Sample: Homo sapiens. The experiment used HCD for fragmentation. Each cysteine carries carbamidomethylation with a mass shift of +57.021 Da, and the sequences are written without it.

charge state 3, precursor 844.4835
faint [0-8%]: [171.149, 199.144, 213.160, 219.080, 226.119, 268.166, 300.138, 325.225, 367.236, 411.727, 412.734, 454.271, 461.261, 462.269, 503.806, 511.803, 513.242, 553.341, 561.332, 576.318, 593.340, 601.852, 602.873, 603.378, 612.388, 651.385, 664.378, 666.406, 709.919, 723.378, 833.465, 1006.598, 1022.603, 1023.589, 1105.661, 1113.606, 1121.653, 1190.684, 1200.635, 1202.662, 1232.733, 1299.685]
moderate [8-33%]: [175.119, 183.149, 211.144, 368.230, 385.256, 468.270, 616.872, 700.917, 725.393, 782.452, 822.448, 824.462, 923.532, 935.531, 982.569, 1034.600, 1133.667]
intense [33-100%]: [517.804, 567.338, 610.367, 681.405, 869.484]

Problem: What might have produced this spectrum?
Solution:
1. PLPGRSDVLVVVVSMLSTAPQPIR - 0.99

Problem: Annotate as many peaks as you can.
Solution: [(171.149, "internal VV-CO"), (175.119, "y(1)"), (183.149, "a(2)"), (199.144, "internal VV"), (211.144, "b(2)"), (213.160, "internal VL"), (219.080, "internal SM"), (226.119, "internal PQ"), (268.166, "internal LPG"), (368.230, "y(3)-NH3"), (385.256, "y(3)"), (411.727, "b(8)++"), (468.270, "b(9)++"), (513.242, "internal PGRSD"), (517.804, "b(10)++"), (567.338, "b(11)++"), (593.340, "y(5)-NH3"), (610.367, "y(5)"), (616.872, "b(12)++"), (664.378, "y(6)-NH3"), (666.406, "b(13)++"), (681.405, "y(6)"), (700.917, "b(14)-H2O++"), (709.919, "b(14)++"), (723.378, "b(7)"), (782.452, "y(7)"), (822.448, "b(8)"), (869.484, "y(8)"), (935.531, "b(9)"), (982.569, "y(9)"), (1006.598, "a(10)"), (1034.600, "b(10)"), (1113.606, "y(10)"), (1133.667, "b(11)"), (1200.635, "y(11)"), (1232.733, "b(12)")]

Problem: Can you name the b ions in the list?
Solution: b2, b7, b8, b9, b10, b11, b12, b13 and b14.